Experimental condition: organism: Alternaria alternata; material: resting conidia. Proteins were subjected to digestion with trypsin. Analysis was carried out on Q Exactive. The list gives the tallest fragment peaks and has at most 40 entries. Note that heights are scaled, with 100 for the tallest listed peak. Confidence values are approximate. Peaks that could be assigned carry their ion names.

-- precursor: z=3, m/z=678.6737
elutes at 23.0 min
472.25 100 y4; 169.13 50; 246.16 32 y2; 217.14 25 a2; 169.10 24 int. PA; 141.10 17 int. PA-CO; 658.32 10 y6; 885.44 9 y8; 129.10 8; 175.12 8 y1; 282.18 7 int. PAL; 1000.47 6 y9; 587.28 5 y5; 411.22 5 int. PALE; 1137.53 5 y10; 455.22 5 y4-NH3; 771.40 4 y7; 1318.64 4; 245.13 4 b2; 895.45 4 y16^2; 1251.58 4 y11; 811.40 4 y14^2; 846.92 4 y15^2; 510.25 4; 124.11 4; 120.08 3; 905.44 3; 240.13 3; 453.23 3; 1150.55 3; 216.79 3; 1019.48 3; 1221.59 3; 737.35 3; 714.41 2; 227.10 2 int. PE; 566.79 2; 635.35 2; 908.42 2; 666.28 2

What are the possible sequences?
LMPALEKNHDNLADPEAR (99%)

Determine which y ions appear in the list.
y1, y2, y4, y5, y6, y7, y8, y9, y10, y11, y14, y15 and y16.

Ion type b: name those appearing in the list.
b2.

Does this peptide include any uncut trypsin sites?
1, C-terminal to K7.

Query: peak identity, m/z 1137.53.
m/z 1137.53: y10, the last 10 residues (HDNLADPEAR), charge 1+.